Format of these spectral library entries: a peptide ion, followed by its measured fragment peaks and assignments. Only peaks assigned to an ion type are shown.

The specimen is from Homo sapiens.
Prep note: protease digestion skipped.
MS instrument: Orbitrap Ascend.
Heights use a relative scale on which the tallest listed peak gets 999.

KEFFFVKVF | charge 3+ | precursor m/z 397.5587
120.081 999 imm. F
228.171 210 int. VK
240.135 64 b2-H2O
241.120 38 b2-NH3
258.145 143 b2
265.156 31 y2
327.239 90 int. VKV
387.202 91 b3-H2O
393.250 121 y3
405.214 266 b3
474.309 106 y4-H2O
492.318 103 y4
534.273 44 b4-H2O
552.282 200 b4
639.387 29 y5
Estimated probability: 99%

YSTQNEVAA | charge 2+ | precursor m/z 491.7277
136.076 181 imm. Y
161.092 578 y2
223.108 62 a2
251.102 65 b2
334.140 61 b3-H2O
343.161 142 int. NEV
372.152 69 int. QNE
473.200 67 int. TQNE
480.210 86 b4
577.228 101 b5-NH3
594.253 222 b5
705.284 144 b6-H2O
706.271 372 b6-NH3
723.295 999 b6
804.355 59 b7-H2O
805.340 90 b7-NH3
822.365 207 b7
Estimated probability: 99%

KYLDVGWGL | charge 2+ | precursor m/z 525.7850
132.102 468 y1
159.092 573 imm. W
189.123 771 y2
405.248 142 b3
520.276 251 b4
619.344 395 b5
676.366 447 b6
834.453 292 a7
862.446 999 b7
919.467 721 b8
Estimated probability: 99%